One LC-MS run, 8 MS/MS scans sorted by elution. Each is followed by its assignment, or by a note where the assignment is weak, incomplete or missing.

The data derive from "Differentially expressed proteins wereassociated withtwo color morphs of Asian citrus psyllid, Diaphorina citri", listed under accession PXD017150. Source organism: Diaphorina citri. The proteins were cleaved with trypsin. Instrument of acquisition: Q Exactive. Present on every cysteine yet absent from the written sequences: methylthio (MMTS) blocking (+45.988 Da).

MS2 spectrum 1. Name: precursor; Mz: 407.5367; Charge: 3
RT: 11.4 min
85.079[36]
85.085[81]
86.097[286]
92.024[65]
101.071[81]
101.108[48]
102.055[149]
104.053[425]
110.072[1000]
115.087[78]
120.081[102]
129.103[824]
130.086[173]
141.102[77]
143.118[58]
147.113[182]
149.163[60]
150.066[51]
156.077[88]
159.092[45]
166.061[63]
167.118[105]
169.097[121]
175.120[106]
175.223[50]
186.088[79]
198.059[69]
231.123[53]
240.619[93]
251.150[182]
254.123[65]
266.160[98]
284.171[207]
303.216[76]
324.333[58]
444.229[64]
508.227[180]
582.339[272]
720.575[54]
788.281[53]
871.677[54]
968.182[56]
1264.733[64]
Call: KMM[+15.9949]TMGQLHK
Estimated confidence: 60%
Competing matches: KM[+15.9949]MTMGQLHK, 25%; KMMTM[+15.9949]GQLHK, 5%
From protein: Myosin light chain alkali (LOC103508000, A0A1S3CZ62)
Precursor neutral mass: 1219.588 Da
Annotated peaks (best match):
ion	m/z
imm(L/I)	86.10
imm(Q)	101.07
a1	101.11
imm(M)	104.05
imm(H)	110.07
y1-H2O	129.10
y1-NH3	130.09
y1	147.11
GQ internal	186.09
LH internal	251.15
y2-H2O	266.16
y2	284.17
b4-CH4SO	444.23
b4	508.23
y5	582.34

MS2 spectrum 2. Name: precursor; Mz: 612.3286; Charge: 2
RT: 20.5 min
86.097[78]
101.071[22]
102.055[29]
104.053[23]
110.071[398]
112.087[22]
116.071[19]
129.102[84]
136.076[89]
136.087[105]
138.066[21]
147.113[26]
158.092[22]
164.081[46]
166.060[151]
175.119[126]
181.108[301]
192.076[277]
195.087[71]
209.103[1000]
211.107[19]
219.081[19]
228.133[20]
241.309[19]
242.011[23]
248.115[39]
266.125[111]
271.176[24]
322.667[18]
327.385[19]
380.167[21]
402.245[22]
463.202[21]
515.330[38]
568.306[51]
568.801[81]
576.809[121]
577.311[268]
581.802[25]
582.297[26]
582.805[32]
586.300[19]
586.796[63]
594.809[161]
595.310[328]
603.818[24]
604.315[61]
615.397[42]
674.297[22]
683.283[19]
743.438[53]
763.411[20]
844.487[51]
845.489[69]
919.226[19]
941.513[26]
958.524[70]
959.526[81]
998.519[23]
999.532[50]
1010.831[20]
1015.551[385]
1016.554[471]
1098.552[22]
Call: AHGNTEVLNIR
Estimated confidence: 99%
Mods: none
Precursor mass error: +0.7 ppm
From protein: Uncharacterized protein LOC103518490 (LOC103518490, A0A3Q0JG74)
Precursor neutral mass: 1222.643 Da
Annotated peaks:
ion	m/z
imm(L/I)	86.10
imm(E)	102.06
imm(H)	110.07
imm(R-NH3)	112.09
y1-NH3	158.09
y1	175.12
a2	181.11
HG internal	195.09
b2	209.10
LN internal	228.13
b3-H2O	248.12
b3	266.13
y2-NH3	271.18
b4	380.17
y3	402.25
b5-H2O	463.20
y4	515.33
y10++	576.81
precursor-NH3++	603.82
y6	743.44
y7	844.49
y8	958.52
y8 isotope	959.53
y9-NH3	998.52
y9	1015.55
y9 isotope	1016.55

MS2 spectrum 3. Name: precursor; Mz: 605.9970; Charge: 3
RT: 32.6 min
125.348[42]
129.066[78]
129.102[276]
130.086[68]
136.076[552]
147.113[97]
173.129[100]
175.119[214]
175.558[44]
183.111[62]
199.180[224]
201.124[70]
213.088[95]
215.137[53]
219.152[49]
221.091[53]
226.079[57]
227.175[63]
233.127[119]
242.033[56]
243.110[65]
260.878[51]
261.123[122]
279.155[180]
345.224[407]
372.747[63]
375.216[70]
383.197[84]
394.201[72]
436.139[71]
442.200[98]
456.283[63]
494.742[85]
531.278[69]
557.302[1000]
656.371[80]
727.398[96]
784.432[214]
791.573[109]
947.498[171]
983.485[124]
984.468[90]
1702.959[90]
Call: VKNQLTGQYGAVPDVAR
Estimated confidence: 90%
Mods: none
Precursor mass error: +2.9 ppm
From protein: Aconitate hydratase, mitochondrial (LOC103510188, A0A3Q0IZI1)
Precursor neutral mass: 1814.969 Da
Annotated peaks:
ion	m/z
GA internal	129.07
imm(Y)	136.08
y1	175.12
PD internal	213.09
LT internal	215.14
YG internal	221.09
NQ internal	243.11
y5++	279.16
y3	345.22
y5	557.30
y6	656.37
y8	784.43
y9	947.50

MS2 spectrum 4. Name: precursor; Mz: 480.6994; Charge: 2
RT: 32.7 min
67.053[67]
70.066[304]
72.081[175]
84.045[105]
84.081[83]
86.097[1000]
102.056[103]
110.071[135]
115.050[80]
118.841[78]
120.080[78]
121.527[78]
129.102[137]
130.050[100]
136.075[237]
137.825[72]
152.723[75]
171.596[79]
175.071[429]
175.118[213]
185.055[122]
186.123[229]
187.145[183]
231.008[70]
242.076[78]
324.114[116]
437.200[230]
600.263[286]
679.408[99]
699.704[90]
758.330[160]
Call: DSGTYLCR
Estimated confidence: 99%
Mods: only the fixed ones
Precursor mass error: +0.2 ppm
From protein: Very low-density lipoprotein receptor-like (LOC103518120, A0A3Q0JGI2)
Precursor neutral mass: 959.384 Da
Annotated peaks:
ion	m/z
imm(L/I)	86.10
imm(Y)	136.08
a2	175.07
y1	175.12
b2-H2O	185.06
b3-H2O	242.08
y2	324.11
y3	437.20
y4	600.26
y6	758.33

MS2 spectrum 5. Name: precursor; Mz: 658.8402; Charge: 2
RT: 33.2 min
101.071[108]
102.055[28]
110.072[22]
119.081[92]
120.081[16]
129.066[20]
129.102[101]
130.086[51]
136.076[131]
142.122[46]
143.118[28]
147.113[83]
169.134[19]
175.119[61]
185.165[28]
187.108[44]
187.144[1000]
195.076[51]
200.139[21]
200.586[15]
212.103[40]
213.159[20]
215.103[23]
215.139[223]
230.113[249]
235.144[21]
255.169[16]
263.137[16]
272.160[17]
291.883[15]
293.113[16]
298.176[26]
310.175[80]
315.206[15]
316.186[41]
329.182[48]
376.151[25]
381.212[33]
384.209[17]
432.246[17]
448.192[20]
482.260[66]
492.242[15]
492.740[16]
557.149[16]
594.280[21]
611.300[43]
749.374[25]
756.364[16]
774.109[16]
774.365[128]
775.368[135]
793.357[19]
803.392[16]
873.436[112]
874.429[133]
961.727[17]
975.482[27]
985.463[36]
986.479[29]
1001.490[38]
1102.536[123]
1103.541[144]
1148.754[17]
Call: TITQVYETAYK
Estimated confidence: 99%
Mods: none
Precursor mass error: -0.1 ppm
From protein: Annexin (LOC103519073, A0A3Q0JD94)
Precursor neutral mass: 1315.666 Da
Annotated peaks:
ion	m/z
imm(Q)	101.07
imm(E)	102.06
y1-H2O	129.10
y1-NH3	130.09
imm(Y)	136.08
y1	147.11
a2	187.14
TQ-H2O internal	212.10
b2	215.14
TQ internal	230.11
VY-CO internal	235.14
VY internal	263.14
YE internal	293.11
b3-H2O	298.18
y2	310.18
b3	316.19
TQV internal	329.18
y3	381.21
y4	482.26
y8-H2O++	492.24
y8-NH3++	492.74
y5-NH3	594.28
y5	611.30
y6	774.37
y7	873.44
y8	1001.49
y9	1102.54
y9 isotope	1103.54

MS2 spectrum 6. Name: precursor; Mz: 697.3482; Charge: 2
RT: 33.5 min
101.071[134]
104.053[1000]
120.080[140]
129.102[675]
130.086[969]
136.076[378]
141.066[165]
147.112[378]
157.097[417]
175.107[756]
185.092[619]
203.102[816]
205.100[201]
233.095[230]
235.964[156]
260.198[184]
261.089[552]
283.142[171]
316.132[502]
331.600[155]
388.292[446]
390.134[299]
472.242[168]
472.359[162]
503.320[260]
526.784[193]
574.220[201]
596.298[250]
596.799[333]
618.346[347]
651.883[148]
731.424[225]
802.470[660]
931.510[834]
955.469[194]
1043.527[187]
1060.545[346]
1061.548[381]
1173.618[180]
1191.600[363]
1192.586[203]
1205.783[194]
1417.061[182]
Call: TTMEEAIDDKIK
Estimated confidence: 99%
Mods: none
Precursor mass error: +0.9 ppm
From protein: LOW QUALITY PROTEIN: endoplasmic reticulum chaperone BiP-like (LOC103513817, A0A1S3D8X3)
Precursor neutral mass: 1392.682 Da
Annotated peaks:
ion	m/z
imm(M)	104.05
y1-H2O	129.10
y1-NH3	130.09
y1	147.11
a2	175.11
b2-H2O	185.09
b2	203.10
TM-CO internal	205.10
TM internal	233.10
y2	260.20
ME internal	261.09
b3-H2O	316.13
y3	388.29
MEE internal	390.13
IDDK internal	472.24
y4	503.32
b5-H2O	574.22
y10++	596.30
y10++ isotope	596.80
y5	618.35
y6	731.42
y7	802.47
y8	931.51
y9-NH3	1043.53
y9	1060.55
y9 isotope	1061.55
y10	1191.60

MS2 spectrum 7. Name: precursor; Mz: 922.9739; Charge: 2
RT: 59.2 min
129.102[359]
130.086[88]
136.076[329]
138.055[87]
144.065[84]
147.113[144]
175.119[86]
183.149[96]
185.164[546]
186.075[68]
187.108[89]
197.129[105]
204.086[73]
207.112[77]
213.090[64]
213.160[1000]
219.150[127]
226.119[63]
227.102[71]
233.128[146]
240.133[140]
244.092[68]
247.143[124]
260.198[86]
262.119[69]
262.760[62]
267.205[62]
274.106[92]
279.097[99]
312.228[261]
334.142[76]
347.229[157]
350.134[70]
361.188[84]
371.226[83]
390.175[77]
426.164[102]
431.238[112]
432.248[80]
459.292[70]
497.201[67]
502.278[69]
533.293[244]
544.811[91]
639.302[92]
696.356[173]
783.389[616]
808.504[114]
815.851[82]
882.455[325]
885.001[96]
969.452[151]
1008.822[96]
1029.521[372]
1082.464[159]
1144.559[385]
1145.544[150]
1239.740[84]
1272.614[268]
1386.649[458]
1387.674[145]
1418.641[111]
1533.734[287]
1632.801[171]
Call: IVVFNQDFVSYGETVK
Estimated confidence: 99%
Mods: none
Precursor mass error: -1.3 ppm
From protein: Carboxypeptidase Q (LOC103524745, A0A1S3DUT7)
Precursor neutral mass: 1843.933 Da
Annotated peaks:
ion	m/z
y1-H2O	129.10
y1-NH3	130.09
imm(Y)	136.08
y1	147.11
a2	185.16
VS internal	187.11
b2	213.16
VF-CO internal	219.15
QD internal	244.09
VF internal	247.14
FN internal	262.12
b3	312.23
y3	347.23
YGE internal	350.13
VFN internal	361.19
FNQ internal	390.18
b4	459.29
y5	533.29
y6	696.36
y7	783.39
y8	882.46
y9	1029.52
y10	1144.56
y11	1272.61
y12	1386.65
y13	1533.73
y14	1632.80

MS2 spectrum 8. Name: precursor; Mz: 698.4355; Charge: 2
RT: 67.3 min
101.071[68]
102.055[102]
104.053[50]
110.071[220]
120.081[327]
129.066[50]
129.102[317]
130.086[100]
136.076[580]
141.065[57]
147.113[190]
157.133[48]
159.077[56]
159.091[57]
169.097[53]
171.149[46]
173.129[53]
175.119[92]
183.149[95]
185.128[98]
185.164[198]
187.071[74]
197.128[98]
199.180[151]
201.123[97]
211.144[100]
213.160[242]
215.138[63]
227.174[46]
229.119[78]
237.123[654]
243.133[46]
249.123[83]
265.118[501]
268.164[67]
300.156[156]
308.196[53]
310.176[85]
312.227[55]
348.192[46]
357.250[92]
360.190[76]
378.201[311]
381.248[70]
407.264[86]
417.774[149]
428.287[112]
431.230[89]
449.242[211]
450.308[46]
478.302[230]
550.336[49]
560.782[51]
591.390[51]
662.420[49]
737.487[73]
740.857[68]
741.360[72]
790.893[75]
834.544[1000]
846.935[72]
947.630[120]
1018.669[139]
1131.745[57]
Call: TYLALPPLVAPLK
Estimated confidence: 99%
Mods: none
Precursor mass error: +1.9 ppm
Precursor neutral mass: 1394.856 Da
Annotated peaks:
ion	m/z
y1-H2O	129.10
y1-NH3	130.09
imm(Y)	136.08
y1	147.11
LA-CO internal	157.13
AP internal	169.10
LP-CO internal	183.15
LA internal	185.13
LV-CO internal	185.16
LP internal	211.14
LV internal	213.16
a2	237.12
b2	265.12
VAP internal	268.16
LPP internal	308.20
YLA internal	348.19
y3	357.25
b3-H2O	360.19
b3	378.20
PLVA internal	381.25
PPLV internal	407.26
y8++	417.77
y4	428.29
b4-H2O	431.23
b4	449.24
PPLVA internal	478.30
PLVAPL internal	591.39
y7	737.49
y8	834.54
y9	947.63
y10	1018.67
y11	1131.75